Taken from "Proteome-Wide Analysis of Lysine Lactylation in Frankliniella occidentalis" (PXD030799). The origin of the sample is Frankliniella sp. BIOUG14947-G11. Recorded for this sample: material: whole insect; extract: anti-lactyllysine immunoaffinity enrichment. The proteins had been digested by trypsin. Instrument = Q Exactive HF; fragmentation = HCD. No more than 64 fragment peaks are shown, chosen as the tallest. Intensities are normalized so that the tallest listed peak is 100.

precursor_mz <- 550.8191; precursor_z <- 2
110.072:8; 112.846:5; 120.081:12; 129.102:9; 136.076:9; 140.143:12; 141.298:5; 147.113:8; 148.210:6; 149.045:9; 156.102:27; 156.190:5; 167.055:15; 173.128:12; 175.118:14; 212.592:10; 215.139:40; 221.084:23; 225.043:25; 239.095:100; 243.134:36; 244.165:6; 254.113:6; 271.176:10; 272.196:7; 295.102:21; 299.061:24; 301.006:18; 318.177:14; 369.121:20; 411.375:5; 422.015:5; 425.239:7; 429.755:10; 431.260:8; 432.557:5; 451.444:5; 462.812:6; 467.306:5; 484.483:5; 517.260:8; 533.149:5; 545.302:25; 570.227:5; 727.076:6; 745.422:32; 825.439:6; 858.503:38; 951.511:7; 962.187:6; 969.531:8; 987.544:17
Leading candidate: IEIK[Lactyl]NLGGGK
Confidence: highly likely
Also possible: none
Precursor mass error: -0.1 ppm | Cleavages seen: 7 of 9 | Protein match: Twitchin isoform X2 (LOC113201767, A0A9C6X3R7) | Precursor neutral mass: 1099.624 Da
What each peak is: y1 = 147.113 | y4 = 318.177 | y5 = 431.260 | y6 = 545.302 | y7 = 745.422 | y8 = 858.503 | y8^2+ = 429.755 | y9 = 987.544 | b2 = 243.134 | y1-H2O = 129.102 | y9-H2O = 969.531 | a2 = 215.139